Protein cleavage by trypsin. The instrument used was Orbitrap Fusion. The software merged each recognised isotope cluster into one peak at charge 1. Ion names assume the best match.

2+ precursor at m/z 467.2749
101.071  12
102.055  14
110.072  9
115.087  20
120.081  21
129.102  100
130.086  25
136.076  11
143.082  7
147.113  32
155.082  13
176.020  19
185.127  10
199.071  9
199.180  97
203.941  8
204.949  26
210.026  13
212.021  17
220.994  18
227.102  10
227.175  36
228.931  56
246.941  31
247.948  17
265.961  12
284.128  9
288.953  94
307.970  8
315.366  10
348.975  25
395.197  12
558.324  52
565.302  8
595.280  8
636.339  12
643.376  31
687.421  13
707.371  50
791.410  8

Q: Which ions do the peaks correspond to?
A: y1 (147.113) | y3 (395.197) | y5 (565.302) | y6 (636.339) | y7 (707.371) | b2 (227.175) | y1-H2O (129.102) | y1-NH3 (130.086) | y7-CH4SO (643.376) | a2 (199.180)

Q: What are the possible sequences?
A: ILAAVAM[Oxidation]TK
Confidence in the match: very strong, 99%

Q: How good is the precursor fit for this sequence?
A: The deviation from the calculated m/z of 467.2755 is -1.3 ppm.

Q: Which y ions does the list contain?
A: y1, y3, y5, y6 and y7.